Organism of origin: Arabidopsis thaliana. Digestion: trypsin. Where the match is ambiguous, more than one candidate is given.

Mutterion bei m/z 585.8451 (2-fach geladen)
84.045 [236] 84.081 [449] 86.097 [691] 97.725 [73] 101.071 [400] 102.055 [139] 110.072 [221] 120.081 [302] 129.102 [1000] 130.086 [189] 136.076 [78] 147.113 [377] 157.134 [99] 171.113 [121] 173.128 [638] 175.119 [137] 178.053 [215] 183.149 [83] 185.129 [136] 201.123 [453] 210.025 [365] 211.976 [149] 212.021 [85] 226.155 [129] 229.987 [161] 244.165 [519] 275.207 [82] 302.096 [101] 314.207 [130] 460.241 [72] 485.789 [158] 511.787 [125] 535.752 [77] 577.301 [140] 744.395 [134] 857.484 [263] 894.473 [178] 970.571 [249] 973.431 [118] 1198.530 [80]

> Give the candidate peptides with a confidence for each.
TVLLQRPTDK 99%

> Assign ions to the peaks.
y1 147.11
y4 460.24
y6 744.40
y7 857.48
y8 970.57
y8++ 485.79
b2 201.12
b3 314.21
y1-H2O 129.10
y1-NH3 130.09
a2 173.13
Q-NH3 immonium 84.05
K-NH3 immonium 84.08
L/I immonium 86.10
Q immonium 101.07

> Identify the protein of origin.
Arginine-aspartate-rich RNA binding protein-like (LUC7RL, P94088), residues 172 to 181 (shared; other genes: 3).

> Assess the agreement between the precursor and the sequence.
Compared with the calculated m/z (585.8457), the error amounts to -1.0 ppm.

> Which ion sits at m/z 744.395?
The peak at m/z 744.395 is y6: the last 6 residues (QRPTDK), charge 1+.

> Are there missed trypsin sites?
No, none.